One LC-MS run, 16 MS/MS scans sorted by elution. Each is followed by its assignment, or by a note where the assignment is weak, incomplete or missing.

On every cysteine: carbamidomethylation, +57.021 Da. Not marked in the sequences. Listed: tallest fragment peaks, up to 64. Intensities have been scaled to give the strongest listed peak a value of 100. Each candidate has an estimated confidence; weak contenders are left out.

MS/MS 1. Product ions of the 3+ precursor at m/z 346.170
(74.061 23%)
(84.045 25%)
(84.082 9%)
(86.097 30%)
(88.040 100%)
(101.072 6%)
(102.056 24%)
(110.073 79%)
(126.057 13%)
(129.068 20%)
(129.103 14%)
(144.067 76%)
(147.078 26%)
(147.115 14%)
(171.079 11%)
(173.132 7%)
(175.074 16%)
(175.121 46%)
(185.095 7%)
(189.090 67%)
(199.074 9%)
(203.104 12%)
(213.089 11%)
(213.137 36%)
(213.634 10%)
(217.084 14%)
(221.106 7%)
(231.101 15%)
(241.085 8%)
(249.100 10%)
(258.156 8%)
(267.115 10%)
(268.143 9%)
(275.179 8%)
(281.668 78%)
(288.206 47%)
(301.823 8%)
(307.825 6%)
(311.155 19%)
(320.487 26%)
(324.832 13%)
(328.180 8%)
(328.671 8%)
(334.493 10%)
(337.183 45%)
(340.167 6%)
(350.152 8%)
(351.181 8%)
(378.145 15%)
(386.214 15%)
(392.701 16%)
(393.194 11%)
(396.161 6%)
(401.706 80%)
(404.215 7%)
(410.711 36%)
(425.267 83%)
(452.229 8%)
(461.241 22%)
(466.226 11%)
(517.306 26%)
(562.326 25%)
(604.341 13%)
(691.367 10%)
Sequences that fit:
* TEDSSLQEK - very likely
Formula: C41H69N11O20
Bond coverage: 6 of 8
Precursor neutral mass: 1035.488 Da
Fragment annotation:
  74.061 y1++
  84.045 Imm-E-H2O
  84.082 Imm-K-NH3
  86.097 Imm-L/I
  88.040 Imm-D
  101.072 Imm-Q
  102.056 Imm-E
  129.103 y1-H2O+
  147.115 y1+
  203.104 a2+
  213.089 b2-H2O+
  231.101 b2+
  337.183 y6-H2O++
  340.167 parent-H2O+++
  404.215 y3+
  517.306 y4+
  604.341 y5+
  691.367 y6+

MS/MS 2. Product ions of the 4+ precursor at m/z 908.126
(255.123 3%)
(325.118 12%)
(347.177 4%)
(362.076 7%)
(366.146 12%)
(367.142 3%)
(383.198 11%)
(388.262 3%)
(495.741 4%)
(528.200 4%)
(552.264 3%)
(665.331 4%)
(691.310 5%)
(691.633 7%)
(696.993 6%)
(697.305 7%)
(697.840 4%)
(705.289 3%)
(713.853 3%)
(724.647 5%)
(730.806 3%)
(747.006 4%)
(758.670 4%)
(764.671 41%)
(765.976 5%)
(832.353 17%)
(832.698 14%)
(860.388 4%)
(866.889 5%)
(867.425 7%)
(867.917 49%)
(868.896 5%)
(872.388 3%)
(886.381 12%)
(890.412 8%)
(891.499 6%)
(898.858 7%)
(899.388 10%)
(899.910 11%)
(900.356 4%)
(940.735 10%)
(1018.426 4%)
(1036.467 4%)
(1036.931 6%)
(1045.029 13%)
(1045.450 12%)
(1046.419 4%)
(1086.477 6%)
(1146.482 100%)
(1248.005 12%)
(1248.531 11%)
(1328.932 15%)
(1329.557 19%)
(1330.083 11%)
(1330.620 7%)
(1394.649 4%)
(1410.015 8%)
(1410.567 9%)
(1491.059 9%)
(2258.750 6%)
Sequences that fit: no confident match
Precursor neutral mass: 3628.475 Da

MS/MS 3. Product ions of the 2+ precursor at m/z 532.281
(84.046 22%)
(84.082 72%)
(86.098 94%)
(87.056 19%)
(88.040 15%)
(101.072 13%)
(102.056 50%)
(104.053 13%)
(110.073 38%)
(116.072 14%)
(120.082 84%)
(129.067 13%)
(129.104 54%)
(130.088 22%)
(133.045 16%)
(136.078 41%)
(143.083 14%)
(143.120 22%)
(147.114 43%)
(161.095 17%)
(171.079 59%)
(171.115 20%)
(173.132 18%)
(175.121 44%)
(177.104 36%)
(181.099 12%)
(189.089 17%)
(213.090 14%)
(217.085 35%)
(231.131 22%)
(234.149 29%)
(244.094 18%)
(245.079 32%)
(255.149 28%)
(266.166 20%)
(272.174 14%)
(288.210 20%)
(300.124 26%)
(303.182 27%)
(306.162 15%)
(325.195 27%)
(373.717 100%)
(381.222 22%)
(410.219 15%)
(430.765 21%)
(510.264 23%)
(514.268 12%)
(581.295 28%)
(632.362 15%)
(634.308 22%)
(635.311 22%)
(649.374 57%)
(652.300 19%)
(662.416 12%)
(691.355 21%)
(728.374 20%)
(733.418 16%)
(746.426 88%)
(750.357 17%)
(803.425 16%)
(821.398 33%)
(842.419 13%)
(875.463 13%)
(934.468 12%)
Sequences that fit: not identified
Precursor neutral mass: 1062.547 Da

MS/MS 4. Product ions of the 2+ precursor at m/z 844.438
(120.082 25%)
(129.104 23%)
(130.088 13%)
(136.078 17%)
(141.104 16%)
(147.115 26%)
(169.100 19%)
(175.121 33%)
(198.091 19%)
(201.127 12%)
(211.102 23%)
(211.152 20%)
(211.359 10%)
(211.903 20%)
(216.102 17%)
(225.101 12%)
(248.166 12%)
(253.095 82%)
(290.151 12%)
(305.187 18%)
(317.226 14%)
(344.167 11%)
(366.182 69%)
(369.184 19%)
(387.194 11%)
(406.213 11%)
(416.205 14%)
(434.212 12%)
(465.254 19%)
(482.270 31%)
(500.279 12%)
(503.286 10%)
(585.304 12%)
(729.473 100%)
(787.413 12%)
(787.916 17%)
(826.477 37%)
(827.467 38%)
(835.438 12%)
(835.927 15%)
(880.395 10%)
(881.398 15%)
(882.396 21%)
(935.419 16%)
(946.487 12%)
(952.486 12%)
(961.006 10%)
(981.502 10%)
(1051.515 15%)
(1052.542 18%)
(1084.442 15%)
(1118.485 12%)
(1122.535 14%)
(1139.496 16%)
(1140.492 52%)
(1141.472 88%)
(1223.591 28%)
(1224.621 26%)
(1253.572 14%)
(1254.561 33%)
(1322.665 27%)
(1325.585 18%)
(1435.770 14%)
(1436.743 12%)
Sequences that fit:
* DHLVTAYNHLFETK - very likely
Formula: C77H114N20O23
Bond coverage: 6 of 13
Precursor neutral mass: 1686.861 Da
Fragment annotation:
  120.082 Imm-F
  129.104 y1-H2O+
  130.088 y1-NH3+
  136.078 Imm-Y
  147.115 y1+
  225.101 a2+
  248.166 y2+
  253.095 b2+
  366.182 b3+
  465.254 b4+
  835.438 parent-H2O++
  835.927 parent-NH3++
  1051.515 b9+
  1223.591 y10+
  1322.665 y11+
  1435.770 y12+

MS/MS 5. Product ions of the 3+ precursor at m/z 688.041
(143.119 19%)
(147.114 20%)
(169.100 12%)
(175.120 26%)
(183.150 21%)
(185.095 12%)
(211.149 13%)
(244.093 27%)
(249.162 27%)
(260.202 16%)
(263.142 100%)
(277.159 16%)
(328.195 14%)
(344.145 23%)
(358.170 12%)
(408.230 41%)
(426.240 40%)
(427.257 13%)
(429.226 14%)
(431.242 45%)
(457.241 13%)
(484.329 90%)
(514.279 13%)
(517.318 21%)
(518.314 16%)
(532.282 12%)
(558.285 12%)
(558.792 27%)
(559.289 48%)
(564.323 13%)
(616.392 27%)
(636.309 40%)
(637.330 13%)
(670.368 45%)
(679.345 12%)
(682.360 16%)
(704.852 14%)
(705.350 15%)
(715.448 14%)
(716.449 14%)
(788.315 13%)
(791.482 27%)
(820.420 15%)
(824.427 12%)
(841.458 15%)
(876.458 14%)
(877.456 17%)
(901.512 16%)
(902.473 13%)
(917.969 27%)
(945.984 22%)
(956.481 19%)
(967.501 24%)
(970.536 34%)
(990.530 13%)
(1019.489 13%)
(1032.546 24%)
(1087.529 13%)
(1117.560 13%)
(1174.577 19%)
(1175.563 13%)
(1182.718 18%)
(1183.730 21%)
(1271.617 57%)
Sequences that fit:
* KVDLVVHPSMDQNDPLVR - very likely
Formula: C89H148N26O28S
Bond coverage: 9 of 17
Precursor neutral mass: 2061.101 Da
Fragment annotation:
  175.120 y1+
  211.149 b2-NH3+
  427.257 int VDLV
  484.329 y4+
  636.309 y11++
  682.360 parent-NH3+++
  791.482 b7+
  824.427 y7-NH3+
  841.458 y7+
  917.969 y16++
  956.481 y8+
  967.501 y17++
  1087.529 y9+
  1174.577 y10+
  1271.617 y11+

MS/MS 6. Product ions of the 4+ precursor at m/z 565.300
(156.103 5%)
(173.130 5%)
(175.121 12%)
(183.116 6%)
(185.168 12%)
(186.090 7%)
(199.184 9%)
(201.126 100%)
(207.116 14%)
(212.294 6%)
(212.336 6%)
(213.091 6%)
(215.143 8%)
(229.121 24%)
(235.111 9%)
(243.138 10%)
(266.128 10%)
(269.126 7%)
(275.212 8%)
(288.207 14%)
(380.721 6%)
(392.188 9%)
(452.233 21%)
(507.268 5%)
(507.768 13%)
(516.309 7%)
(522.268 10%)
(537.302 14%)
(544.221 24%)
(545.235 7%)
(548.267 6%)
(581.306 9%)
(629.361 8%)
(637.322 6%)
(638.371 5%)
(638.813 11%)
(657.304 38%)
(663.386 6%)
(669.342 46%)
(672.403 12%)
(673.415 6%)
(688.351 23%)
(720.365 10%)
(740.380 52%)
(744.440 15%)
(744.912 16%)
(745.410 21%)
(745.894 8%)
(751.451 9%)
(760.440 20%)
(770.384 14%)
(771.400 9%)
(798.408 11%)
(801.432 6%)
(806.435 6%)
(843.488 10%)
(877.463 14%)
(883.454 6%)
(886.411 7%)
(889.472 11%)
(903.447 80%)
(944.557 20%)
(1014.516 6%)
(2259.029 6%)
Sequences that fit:
* NDWGALILVDDRFRNNPSR - very likely
Formula: C98H152N32O30
Bond coverage: 7 of 18
Precursor neutral mass: 2257.171 Da
Fragment annotation:
  175.121 y1+
  544.221 b5+
  581.306 y9++
  638.813 y10++
  657.304 b6+
  688.351 y11++
  770.384 b7+
  801.432 y13++
  883.454 b8+

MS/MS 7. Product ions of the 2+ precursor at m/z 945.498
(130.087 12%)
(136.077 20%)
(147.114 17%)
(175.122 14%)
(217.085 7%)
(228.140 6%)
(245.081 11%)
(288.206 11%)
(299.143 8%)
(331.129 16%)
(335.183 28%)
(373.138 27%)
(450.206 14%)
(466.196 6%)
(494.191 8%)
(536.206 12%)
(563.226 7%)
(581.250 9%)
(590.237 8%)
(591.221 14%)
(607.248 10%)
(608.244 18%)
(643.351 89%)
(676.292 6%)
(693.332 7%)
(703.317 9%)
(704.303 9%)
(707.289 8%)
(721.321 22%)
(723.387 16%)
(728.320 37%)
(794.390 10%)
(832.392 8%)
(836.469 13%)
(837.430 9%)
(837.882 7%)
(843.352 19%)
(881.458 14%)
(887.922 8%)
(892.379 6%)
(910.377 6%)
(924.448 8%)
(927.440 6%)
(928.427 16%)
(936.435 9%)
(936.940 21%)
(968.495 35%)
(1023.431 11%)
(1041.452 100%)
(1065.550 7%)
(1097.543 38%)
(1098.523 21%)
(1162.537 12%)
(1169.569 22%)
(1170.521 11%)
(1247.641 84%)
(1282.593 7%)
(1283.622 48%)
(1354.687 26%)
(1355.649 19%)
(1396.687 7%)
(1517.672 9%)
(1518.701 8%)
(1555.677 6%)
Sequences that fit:
* RAPEEELPPLDPEEIR - very likely
Formula: C82H132N22O29
Bond coverage: 5 of 15
Precursor neutral mass: 1888.981 Da
Fragment annotation:
  175.122 y1+
  288.206 y2+
  643.351 y5+
  968.495 y8+
  1065.550 y9+
  1247.641 b11+

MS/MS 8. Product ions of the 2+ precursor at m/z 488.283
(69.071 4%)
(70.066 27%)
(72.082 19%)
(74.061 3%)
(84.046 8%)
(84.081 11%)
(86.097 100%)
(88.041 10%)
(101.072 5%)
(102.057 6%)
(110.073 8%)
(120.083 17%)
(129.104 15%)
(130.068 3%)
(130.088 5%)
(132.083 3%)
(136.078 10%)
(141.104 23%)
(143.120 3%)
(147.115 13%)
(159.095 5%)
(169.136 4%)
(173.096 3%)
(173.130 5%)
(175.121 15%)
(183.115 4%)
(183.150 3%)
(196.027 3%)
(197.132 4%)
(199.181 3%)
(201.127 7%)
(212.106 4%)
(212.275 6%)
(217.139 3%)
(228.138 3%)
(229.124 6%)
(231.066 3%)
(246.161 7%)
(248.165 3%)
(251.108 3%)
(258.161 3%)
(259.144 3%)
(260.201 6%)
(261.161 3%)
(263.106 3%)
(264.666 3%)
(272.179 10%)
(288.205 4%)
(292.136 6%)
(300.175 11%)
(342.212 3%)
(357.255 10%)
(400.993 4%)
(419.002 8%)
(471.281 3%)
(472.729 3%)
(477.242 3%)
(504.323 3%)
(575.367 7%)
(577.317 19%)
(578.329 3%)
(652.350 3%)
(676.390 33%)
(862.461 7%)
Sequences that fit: no reliable match
Precursor neutral mass: 974.551 Da

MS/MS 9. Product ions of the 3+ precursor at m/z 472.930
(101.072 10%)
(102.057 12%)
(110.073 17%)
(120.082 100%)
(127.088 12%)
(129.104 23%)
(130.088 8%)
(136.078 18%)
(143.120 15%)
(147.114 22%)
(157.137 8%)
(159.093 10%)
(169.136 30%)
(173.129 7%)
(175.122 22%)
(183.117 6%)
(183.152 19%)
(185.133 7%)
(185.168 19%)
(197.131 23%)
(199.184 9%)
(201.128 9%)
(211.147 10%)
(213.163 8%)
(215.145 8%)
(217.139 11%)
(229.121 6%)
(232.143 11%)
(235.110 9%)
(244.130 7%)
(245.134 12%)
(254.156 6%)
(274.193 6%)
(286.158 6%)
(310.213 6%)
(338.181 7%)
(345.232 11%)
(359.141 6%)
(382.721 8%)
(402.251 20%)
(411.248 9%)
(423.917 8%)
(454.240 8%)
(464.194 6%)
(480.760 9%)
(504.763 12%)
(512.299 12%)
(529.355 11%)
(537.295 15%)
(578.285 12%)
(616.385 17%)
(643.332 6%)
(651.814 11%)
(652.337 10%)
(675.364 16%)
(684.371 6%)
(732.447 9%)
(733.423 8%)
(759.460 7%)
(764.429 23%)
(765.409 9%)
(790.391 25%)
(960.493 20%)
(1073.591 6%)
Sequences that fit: unidentified
Precursor neutral mass: 1415.768 Da

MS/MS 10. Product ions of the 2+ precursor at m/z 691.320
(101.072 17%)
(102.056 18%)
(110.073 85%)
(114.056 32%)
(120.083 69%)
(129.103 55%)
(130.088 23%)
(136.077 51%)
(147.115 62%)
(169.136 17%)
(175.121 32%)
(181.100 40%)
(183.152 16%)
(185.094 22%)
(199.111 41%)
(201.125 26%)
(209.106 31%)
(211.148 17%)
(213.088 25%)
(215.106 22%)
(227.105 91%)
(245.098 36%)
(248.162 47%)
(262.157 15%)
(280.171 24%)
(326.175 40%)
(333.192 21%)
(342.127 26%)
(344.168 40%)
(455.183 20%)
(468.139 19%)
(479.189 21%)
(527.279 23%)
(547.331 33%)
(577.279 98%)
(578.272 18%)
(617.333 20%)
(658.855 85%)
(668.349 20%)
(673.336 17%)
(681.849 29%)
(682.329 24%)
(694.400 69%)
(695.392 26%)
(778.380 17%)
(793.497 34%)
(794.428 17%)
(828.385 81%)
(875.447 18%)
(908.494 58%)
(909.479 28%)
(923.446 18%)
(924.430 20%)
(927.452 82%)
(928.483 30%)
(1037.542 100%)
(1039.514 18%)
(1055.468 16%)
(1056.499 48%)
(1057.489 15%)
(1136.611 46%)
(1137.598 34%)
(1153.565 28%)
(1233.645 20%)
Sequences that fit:
* [+42.0106]-ADPEVCCFITK - near certain
Formula: C59H92N14O20S2
Bond coverage: 8 of 10
Precursor neutral mass: 1380.625 Da
Fragment annotation:
  102.056 Imm-E
  114.056 b1+
  120.083 Imm-F
  129.103 y1-H2O+
  130.088 y1-NH3+
  147.115 y1+
  248.162 y2+
  326.175 int PEV
  455.183 b4+
  468.139 int CCF
  577.279 y9++
  668.349 y5+
  828.385 y6+
  927.452 y7+
  1056.499 y8+

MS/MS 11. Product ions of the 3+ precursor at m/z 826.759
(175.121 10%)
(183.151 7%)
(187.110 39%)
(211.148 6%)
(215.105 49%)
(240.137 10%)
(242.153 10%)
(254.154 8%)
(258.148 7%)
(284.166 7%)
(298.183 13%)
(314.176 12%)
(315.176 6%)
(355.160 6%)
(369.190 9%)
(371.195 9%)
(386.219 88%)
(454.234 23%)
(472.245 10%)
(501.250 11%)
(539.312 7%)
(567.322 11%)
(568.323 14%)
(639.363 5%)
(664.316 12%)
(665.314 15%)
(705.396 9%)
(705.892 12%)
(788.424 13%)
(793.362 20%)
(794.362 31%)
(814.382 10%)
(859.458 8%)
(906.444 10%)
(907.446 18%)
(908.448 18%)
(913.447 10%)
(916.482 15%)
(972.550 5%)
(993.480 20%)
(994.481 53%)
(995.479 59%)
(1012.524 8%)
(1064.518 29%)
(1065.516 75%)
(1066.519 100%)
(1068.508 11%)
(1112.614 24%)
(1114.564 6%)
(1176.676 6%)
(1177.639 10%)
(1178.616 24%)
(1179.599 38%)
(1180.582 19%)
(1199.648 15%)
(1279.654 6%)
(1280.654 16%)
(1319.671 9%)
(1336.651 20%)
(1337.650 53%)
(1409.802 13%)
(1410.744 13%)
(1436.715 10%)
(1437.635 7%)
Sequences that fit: none found
Precursor neutral mass: 2477.255 Da

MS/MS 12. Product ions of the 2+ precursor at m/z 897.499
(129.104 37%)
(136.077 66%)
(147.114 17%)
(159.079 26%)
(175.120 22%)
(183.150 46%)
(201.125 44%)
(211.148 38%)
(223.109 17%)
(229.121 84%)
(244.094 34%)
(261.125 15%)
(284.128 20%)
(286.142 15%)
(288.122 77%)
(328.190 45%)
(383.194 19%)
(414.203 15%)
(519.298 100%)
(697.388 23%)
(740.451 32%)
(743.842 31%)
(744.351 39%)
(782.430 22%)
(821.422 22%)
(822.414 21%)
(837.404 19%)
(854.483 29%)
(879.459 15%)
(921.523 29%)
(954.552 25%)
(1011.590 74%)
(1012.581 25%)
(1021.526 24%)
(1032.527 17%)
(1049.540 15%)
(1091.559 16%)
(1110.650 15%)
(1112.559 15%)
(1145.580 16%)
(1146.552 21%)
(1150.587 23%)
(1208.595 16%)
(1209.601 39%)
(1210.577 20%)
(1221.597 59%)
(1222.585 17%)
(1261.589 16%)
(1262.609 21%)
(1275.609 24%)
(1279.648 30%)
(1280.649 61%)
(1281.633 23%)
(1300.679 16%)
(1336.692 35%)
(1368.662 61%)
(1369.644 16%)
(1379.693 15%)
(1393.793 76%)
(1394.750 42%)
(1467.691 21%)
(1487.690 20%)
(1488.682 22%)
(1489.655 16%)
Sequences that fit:
* SAELPDAVGPIVQLQEK - very likely
Formula: C79H132N20O27
Bond coverage: 7 of 16
Precursor neutral mass: 1792.983 Da
Fragment annotation:
  129.104 y1-H2O+
  147.114 y1+
  159.079 b2+
  288.122 b3+
  383.194 b4-H2O+
  697.388 y13++
  822.414 b9-H2O+
  954.552 y8+
  1011.590 y9+
  1032.527 b11-H2O+
  1110.650 y10+
  1393.793 y13+

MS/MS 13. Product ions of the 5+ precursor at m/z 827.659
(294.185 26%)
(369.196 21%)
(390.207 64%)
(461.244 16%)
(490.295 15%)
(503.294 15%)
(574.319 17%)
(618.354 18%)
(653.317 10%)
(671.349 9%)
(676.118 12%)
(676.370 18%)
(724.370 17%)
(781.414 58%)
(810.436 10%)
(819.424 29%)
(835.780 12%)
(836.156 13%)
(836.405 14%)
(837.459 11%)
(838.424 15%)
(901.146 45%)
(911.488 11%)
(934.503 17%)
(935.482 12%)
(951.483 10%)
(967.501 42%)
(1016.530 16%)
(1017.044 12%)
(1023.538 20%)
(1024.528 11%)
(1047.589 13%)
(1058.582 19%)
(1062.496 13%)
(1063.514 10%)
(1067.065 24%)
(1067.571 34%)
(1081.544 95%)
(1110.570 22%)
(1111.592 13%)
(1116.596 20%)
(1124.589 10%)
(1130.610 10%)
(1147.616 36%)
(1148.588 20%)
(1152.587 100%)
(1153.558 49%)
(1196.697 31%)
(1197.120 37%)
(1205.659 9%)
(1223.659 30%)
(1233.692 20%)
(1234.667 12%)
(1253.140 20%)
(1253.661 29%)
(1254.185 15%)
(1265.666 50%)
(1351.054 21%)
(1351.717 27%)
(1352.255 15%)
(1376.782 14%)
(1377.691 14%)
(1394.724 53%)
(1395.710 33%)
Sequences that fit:
* VTWLAETTHALPIPVICVTYEHLITKPVLGKDEDFK - very likely
Formula: C192H301N45O54S
Bond coverage: 10 of 35
Precursor neutral mass: 4133.259 Da
Fragment annotation:
  294.185 y2+
  369.196 b3-H2O+
  835.780 y21+++
  901.146 y23+++
  951.483 y8+
  1016.530 y17++
  1067.065 y18++
  1067.571 y18++ iso1
  1110.570 b10+
  1116.596 y19++
  1124.589 b20-H2O++
  1147.616 y10+
  1205.659 b11-H2O+
  1223.659 b11+
  1253.140 y21++

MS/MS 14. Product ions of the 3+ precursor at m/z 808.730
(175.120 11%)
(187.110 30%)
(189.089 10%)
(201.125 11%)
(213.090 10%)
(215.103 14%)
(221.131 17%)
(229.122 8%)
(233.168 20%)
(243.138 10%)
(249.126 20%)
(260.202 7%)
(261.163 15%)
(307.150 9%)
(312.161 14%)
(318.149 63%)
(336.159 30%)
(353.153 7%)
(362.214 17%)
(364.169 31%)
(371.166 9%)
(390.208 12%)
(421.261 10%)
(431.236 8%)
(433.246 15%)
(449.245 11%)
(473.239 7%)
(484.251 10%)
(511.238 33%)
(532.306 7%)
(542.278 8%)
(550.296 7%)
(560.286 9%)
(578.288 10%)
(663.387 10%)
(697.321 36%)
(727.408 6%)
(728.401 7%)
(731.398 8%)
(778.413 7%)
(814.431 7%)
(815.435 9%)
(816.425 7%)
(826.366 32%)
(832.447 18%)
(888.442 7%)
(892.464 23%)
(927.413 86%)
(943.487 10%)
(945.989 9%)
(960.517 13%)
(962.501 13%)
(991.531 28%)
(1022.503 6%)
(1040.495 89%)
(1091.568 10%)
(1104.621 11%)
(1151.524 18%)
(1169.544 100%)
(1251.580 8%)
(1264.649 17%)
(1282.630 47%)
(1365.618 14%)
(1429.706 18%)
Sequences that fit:
* DVSSLFPDVVNCMQTDNLELK - very likely
Formula: C103H166N26O37S2
Bond coverage: 7 of 20
Precursor neutral mass: 2423.168 Da
Fragment annotation:
  187.110 a2+
  215.103 b2+
  260.202 y2+
  484.251 b5-H2O+
  731.398 y6+
  814.431 y7-H2O+
  832.447 y7+
  943.487 y8-NH3+
  960.517 y8+
  1251.580 y10+
  1365.618 y11+

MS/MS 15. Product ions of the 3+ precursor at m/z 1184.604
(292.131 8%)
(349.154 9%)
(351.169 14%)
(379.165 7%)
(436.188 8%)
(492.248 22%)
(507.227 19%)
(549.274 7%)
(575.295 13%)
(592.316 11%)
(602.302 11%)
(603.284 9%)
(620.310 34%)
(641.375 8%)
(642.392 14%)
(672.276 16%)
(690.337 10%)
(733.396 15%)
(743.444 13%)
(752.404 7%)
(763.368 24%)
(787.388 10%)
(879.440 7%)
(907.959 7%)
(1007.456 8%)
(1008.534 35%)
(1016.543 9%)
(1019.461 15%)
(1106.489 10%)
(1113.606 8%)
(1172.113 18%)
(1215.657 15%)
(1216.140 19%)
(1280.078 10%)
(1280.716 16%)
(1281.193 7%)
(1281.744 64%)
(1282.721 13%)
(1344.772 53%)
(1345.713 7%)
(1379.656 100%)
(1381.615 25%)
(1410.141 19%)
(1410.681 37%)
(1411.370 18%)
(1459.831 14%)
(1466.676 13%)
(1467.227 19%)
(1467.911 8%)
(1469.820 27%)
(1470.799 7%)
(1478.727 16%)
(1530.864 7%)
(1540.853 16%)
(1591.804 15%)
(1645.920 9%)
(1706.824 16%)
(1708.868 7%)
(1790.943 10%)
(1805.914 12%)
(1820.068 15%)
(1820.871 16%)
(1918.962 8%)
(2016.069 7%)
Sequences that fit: not identified
Precursor neutral mass: 3550.790 Da

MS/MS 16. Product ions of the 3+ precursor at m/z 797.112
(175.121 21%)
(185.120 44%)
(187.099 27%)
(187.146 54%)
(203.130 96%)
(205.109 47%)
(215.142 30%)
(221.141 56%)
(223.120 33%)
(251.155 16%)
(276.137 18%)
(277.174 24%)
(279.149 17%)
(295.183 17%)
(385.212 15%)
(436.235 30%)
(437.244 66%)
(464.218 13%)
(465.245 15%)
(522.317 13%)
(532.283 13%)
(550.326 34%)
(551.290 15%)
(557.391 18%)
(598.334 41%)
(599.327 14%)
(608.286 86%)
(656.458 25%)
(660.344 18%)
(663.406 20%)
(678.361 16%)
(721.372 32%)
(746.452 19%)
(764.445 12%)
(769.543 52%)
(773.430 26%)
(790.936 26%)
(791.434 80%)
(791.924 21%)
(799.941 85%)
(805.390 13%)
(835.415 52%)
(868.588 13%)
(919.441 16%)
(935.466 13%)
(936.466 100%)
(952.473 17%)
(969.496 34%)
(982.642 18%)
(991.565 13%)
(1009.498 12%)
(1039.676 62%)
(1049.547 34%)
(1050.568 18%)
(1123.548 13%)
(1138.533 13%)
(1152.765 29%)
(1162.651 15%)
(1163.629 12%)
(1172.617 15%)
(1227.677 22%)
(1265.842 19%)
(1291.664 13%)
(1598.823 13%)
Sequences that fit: no confident match
Precursor neutral mass: 2388.314 Da

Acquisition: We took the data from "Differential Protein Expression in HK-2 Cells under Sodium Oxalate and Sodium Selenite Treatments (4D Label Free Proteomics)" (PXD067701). The sample was sourced from Homo sapiens. Sample details: strain: HK-2; material: cells; treatment: sodium oxalate. Digestion: trypsin. Instrument: Q Exactive, HCD.